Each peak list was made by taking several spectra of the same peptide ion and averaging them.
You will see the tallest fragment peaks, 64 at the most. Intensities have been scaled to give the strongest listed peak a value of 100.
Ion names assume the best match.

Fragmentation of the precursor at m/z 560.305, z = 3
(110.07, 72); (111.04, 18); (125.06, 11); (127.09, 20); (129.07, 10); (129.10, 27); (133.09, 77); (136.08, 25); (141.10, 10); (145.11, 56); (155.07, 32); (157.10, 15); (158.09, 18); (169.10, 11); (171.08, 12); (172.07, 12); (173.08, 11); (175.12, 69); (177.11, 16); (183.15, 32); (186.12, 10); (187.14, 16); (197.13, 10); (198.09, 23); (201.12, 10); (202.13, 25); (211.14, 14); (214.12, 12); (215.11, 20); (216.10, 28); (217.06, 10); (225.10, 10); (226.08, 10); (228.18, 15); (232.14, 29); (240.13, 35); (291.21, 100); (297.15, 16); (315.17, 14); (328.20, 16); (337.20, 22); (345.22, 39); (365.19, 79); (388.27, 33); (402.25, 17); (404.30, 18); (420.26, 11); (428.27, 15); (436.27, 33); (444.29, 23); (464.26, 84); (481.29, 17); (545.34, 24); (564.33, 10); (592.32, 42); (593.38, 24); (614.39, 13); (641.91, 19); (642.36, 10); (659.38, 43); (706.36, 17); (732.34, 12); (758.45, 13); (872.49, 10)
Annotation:
m/z 464.26: b3
m/z 365.19: b2
m/z 175.12: y1
m/z 145.11: whole tag
m/z 659.38: y6
m/z 592.32: b4
m/z 345.22: y3
m/z 436.27: a3
m/z 232.14: y2
m/z 216.10: int. NT
m/z 136.08: immonium Y
m/z 202.13: b1
m/z 545.34: y5
m/z 444.29: y4
m/z 198.09: int. NT-18
m/z 337.20: a2
m/z 215.11: y2-17
m/z 158.09: y1-17
m/z 706.36: b5
m/z 328.20: y3-17
m/z 297.15: int. TNV-18
m/z 315.17: int. TNV
m/z 758.45: y7
m/z 214.12: int. NV
m/z 642.36: y6-17
m/z 872.49: y8
m/z 564.33: a4
m/z 201.12: int. TV
m/z 186.12: int. NV-28
Possible sequences:
1. (+144.10)-GYVQNTNVNTVIGR [99%]
PTMs: an iTRAQ 4-plex tag on the N-terminus | Elemental formula: C69[13C]3H119N22[15N]O23 | Explained intensity: 51% | Order taken from the database: none

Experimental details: Taxonomy: Plasmodium falciparum. The peptide ions were fragmented by HCD.